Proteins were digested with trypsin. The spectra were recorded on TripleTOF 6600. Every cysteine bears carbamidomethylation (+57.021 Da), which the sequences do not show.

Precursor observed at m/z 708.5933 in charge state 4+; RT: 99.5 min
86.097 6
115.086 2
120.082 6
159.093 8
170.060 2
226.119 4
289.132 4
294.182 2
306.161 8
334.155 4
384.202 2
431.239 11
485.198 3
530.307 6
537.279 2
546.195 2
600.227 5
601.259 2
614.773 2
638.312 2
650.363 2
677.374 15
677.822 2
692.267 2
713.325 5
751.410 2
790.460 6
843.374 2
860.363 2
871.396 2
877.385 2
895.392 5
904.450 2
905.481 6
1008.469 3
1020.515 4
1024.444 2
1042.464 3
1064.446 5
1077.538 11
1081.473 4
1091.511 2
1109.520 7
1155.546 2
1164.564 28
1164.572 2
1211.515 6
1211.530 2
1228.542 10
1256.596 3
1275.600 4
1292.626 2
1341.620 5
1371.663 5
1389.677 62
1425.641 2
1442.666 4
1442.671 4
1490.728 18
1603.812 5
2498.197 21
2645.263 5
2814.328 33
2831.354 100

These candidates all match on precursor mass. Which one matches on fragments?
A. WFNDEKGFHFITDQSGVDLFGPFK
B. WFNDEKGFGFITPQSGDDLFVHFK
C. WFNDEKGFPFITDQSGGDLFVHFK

B: WFNDEKGFGFITPQSGDDLFVHFK.

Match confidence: 98%
Peak identities: 2831.354 = p, 1389.677 = y12, 2498.197 = y22, 1490.728 = y13, 677.374 = y5, 1077.538 = y9, 431.239 = y3, 1228.542 = b10, 306.161 = a2, 159.093 = W immonium, 530.307 = y4, 1211.515 = b10-17, 86.097 = L/I immonium, 790.460 = y6, 905.481 = y7, 120.082 = F immonium, 1341.620 = b11, 2645.263 = y23, 1603.812 = y14, 713.325 = b12-17^2, 1064.446 = b9-17, 600.227 = internal PQSGDD, 1371.663 = y12-18, 1020.515 = y8, 334.155 = b2, 1442.671 = b12, 1275.600 = y11-17, 1081.473 = b9, 226.119 = internal PQ, 485.198 = internal PQSGD, 1425.641 = b12-17, 877.385 = b7, 1024.444 = b8, 294.182 = y2, 546.195 = b4-17, 1164.572 = y10, 860.363 = b7-17, 692.267 = b5, 904.450 = y16^2, 614.773 = b10^2, 1292.626 = y11, 384.202 = internal FVH